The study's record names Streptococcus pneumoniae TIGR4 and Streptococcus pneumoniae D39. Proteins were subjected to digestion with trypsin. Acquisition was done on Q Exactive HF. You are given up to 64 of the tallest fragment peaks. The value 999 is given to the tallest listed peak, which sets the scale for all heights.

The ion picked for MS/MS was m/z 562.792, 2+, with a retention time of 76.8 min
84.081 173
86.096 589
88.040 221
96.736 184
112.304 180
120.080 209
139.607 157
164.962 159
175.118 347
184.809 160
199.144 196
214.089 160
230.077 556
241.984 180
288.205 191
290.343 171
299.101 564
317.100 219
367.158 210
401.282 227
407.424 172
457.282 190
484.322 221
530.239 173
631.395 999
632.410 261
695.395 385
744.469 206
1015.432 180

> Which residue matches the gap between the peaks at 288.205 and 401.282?
The gap comes to 113.077. The residue that fits is leucine or isoleucine (L/I), residue mass 113.084.

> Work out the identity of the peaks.
175.12 [y1 +R] | 288.21 [y2 +I] | 401.28 [y3 +L] | 695.40 [y5 +FM(+15.99)] | 230.08 [b2 +DN] | 484.32 [y4-CH4SO] | 631.40 [y5-CH4SO] | 744.47 [y6-CH4SO] | 299.10 [b3-H2O] | 88.04 [a1] | 86.10 [immonium L/I] | 120.08 [immonium F]

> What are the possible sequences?
DNSLFM(+15.99)LIR
Reliability: 99%
Next best: n/a

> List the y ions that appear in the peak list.
y1, y2, y3 and y5.

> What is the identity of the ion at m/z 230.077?
The ion b2 accounts for m/z 230.077: the first 2 residues (DN), charge 1+.

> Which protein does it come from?
Maltodextrin transport system permease protein MalC (malC, P0A4N1, Streptococcus pneumoniae), residues 69 to 77.

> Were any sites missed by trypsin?
None present.